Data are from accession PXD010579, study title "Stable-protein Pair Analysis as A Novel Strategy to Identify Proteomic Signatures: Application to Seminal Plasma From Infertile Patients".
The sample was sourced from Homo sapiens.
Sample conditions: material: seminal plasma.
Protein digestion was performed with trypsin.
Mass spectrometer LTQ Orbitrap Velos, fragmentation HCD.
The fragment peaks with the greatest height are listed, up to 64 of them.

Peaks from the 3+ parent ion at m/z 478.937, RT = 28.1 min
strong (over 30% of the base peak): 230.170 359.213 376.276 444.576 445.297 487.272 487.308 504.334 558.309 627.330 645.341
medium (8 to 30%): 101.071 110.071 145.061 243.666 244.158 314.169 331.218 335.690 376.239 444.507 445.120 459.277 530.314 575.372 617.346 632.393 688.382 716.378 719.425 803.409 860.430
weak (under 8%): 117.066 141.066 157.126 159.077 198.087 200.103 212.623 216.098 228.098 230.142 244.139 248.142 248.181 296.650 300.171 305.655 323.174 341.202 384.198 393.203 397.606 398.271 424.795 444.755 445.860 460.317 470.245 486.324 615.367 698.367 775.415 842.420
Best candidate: [TMT6plex]-EQASASGAQK[TMT6plex] (0.99)
PTMs: a TMT 6/10/11-plex tag on the N-terminus and a TMT 6/10/11-plex tag on K10; Theoretical neutral mass: 1433.7880 Da; Explained intensity: 73%; Cleavages seen: 9 of 9; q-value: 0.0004; Protein: Semenogelin-2 (SEMG2, Q02383); Protein positions: 174-183
Matched peaks:
- imm(Q), 101.071
- internal-SG-CO, 117.066
- internal-AS-H2O, 141.066
- internal-SG, 145.061
- internal-AS, 159.077
- internal-ASG-H2O, 198.087
- internal-QA, 200.103
- internal-ASG, 216.098
- cleaved tag, 230.170
- y2-NH3++, 244.158
- a1, 331.218
- b1, 359.213
- y1, 376.276
- a2, 459.277
- b2-NH3, 470.245
- y2-H2O, 486.324
- b2, 487.272
- y2-NH3, 487.308
- y2, 504.334
- a3, 530.314
- b3, 558.309
- y3, 575.372
- y4-NH3, 615.367
- a4, 617.346
- b4-H2O, 627.330
- y4, 632.393
- b4, 645.341
- a5, 688.382
- b5-H2O, 698.367
- b5, 716.378
- y5, 719.425
- a6, 775.415
- b6, 803.409
- b7-H2O, 842.420
- b7, 860.430